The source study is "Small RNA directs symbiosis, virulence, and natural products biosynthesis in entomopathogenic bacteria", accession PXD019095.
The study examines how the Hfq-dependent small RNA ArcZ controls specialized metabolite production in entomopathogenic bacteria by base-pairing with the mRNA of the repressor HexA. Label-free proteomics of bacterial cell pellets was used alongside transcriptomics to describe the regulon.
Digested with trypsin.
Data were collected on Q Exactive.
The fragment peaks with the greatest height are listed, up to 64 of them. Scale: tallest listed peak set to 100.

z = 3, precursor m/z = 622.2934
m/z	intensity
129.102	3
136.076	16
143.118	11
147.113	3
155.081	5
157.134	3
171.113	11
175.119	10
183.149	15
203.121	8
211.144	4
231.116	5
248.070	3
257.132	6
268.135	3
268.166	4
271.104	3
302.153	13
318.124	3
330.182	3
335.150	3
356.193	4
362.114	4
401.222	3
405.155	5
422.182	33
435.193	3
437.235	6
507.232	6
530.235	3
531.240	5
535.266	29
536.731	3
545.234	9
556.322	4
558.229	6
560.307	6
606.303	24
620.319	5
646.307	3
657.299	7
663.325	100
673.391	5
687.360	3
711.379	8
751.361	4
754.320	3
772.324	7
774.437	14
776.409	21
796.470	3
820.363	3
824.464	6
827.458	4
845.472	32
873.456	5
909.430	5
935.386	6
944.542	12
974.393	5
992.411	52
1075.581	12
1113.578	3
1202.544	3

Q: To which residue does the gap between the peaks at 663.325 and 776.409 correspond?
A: The separation is 113.084, consistent with leucine or isoleucine (L/I) at residue mass 113.084.

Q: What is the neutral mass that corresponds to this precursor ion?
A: 1863.858 Da, obtained as 3 × (m/z − 1.00728).

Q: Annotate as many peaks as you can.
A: 175.119 = y1 +R, 335.150 = y2 +C[Carbamidomethyl], 422.182 = y3 +S, 535.266 = y4 +I, 268.135 = y4++, 606.303 = y5 +A, 663.325 = y6 +G, 776.409 = y7 +L, 873.456 = y8 +P, 437.235 = y8++, 558.229 = b5, 657.299 = b6 +V, 772.324 = b7 +D, 935.386 = b8 +Y, 992.411 = b9 +G, 545.234 = b10++ +P, 1202.544 = b11 +L, 318.124 = y2-NH3, 405.155 = y3-NH3, 754.320 = b7-H2O, 974.393 = b9-H2O, 530.235 = a5, 143.118 = int. LG-CO, 155.081 = int. GP, 171.113 = int. LG, 183.149 = int. PL-CO, 211.144 = int. PL, 248.070 = int. SC[Carbamidomethyl], 268.166 = int. GPL, 435.193 = int. VDYG, 136.076 = imm(Y)

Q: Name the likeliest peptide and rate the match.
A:
* GDTFHVDYGPLGAISC[Carbamidomethyl]R (prob. 0.99)

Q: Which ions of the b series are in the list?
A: b5, b6, b7, b8, b9, b10 and b11.

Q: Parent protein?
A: 2-oxo-hepta-3-ene-1,7-dioic acid hydratase (hpaH, A0A6L9JJT5), residues 249 to 265.

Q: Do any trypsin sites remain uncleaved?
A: No.

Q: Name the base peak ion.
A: m/z 663.325 is identified as y6, representing the last 6 residues (GAISCR), charge 1+.